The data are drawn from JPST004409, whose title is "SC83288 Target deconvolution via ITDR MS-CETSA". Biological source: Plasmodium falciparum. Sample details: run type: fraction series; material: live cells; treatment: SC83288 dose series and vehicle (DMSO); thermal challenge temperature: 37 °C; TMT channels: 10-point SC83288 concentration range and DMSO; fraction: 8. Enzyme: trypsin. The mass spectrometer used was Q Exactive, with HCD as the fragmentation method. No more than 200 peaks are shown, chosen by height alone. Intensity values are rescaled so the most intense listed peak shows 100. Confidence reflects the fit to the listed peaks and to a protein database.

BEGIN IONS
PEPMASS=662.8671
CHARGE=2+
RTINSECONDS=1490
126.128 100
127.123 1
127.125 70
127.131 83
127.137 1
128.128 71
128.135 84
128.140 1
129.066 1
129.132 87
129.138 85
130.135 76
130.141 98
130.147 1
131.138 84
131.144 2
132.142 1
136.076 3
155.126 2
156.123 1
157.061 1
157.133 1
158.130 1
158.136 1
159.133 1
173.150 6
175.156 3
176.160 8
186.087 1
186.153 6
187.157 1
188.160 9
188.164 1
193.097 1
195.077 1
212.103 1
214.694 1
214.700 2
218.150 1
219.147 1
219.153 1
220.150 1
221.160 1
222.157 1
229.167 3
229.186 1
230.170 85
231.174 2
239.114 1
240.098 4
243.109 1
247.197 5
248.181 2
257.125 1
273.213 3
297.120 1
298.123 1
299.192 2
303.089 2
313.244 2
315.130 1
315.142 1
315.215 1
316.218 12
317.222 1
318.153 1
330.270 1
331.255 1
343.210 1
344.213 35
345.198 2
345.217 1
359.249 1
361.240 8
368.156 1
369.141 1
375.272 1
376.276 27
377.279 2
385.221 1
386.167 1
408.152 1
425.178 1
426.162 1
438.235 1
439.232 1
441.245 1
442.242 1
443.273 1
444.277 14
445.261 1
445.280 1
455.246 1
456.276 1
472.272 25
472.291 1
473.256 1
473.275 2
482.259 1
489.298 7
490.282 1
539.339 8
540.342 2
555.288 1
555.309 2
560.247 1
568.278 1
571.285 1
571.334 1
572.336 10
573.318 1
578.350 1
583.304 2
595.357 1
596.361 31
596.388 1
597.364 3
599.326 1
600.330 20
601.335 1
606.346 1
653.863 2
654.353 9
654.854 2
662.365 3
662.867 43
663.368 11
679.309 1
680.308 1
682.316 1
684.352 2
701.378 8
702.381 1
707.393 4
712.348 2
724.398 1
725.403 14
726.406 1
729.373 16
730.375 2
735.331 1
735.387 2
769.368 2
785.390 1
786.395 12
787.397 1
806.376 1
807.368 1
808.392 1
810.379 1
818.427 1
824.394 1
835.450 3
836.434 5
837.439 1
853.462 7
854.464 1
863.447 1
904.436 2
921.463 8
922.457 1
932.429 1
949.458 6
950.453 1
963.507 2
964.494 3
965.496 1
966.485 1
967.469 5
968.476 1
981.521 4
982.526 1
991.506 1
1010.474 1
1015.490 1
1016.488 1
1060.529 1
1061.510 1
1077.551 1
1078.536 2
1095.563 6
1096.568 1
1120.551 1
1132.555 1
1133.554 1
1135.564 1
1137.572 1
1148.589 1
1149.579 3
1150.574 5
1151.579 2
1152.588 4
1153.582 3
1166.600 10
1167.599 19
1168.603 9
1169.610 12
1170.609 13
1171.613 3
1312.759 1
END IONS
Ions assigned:
- 126.128: tag reporter
- 127.123: tag reporter
- 127.125: tag reporter
- 127.131: tag reporter
- 127.137: tag reporter
- 128.128: tag reporter
- 128.135: tag reporter
- 128.140: tag reporter
- 129.132: tag reporter
- 129.138: tag reporter
- 130.135: tag reporter
- 130.141: tag reporter
- 130.147: tag reporter
- 131.138: tag reporter
- 131.144: tag reporter
- 132.142: tag reporter M+1
- 136.076: immonium Y
- 230.170: intact tag
- 231.174: intact tag M+1
- 257.125: internal QQ
- 297.120: internal QEG-H2O
- 315.130: internal QEG
- 316.218: a1
- 317.222: a1 M+1
- 344.213: b1
- 345.217: b1 M+1
- 359.249: y1-NH3
- 368.156: internal QQE-H2O
- 376.276: y1
- 377.279: y1 M+1
- 386.167: internal QQE
- 444.277: a2
- 445.280: a2 M+1
- 455.246: b2-NH3
- 472.272: b2
- 473.275: b2 M+1
- 482.259: y6-H2O 2+
- 539.339: y2
- 540.342: y2 M+1
- 572.336: a3
- 578.350: y3-H2O
- 583.304: b3-NH3
- 596.361: y3
- 597.364: y3 M+1
- 600.330: b3
- 601.335: b3 M+1
- 653.863: precursor-H2O 2+
- 654.353: precursor-NH3 2+
- 654.854: precursor-NH3 2+ M+1
- 662.867: precursor 2+
- 663.368: precursor 2+ M+1
- 701.378: a4
- 702.381: a4 M+1
- 707.393: y4-H2O
- 712.348: b4-NH3
- 725.403: y4
- 726.406: y4 M+1
- 729.373: b4
- 730.375: b4 M+1
- 769.368: b5-NH3
- 786.395: b5
- 787.397: b5 M+1
- 835.450: y5-H2O
- 836.434: y5-NH3
- 837.439: y5-NH3 M+1
- 853.462: y5
- 854.464: y5 M+1
- 921.463: a6
- 932.429: b6-NH3
- 949.458: b6
- 950.453: b6 M+1
- 963.507: y6-H2O
- 964.494: y6-NH3
- 965.496: y6-NH3 M+1
- 981.521: y6
- 982.526: y6 M+1
Possible identities:
1. [TMT6plex]-NQQEGYK[TMT6plex] (confident, 99%)
PTMs: a TMT 6/10/11-plex tag on the N-terminus and a TMT 6/10/11-plex tag on K7
Molecular formula: C52[13C]8H95N13[15N]2O18
Precursor mass error: +0.6 ppm
Explained intensity: 84%
Bonds covered: 6 of 6
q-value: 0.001
From protein: Elongation factor 2 (Q9NDT2)
Protein positions: 225-231
Organism: Plasmodium falciparum
Neutral mass: 1323.720 Da
Order not fixed by the main ion series: none